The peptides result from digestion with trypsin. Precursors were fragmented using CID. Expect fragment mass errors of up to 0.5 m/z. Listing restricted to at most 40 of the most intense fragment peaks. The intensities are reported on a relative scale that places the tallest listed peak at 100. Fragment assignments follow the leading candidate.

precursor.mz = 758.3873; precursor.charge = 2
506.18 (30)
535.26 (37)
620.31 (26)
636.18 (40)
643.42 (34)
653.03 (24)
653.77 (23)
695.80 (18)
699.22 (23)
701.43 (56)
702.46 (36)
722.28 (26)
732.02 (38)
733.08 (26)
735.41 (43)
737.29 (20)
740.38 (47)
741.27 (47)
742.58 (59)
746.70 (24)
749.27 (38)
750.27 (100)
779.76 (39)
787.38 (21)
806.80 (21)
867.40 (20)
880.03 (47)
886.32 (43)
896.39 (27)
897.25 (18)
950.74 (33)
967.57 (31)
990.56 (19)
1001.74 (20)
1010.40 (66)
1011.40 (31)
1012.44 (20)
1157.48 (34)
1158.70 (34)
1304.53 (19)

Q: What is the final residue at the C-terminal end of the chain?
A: That is lysine (K).

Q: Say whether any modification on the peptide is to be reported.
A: None.

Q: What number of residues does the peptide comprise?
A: The peptide has 13 residues.

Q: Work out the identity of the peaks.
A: 506.18 -> b4, 535.26 -> y5, 620.31 -> b5, 636.18 -> y6, 653.03 -> y11++, 701.43 -> y12++, 896.39 -> y8, 897.25 -> y8 isotope, 1010.40 -> y9, 1011.40 -> y9 isotope, 1157.48 -> y10, 1304.53 -> y11

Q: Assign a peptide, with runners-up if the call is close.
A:
1. NPFFNFITGSLMK, almost certain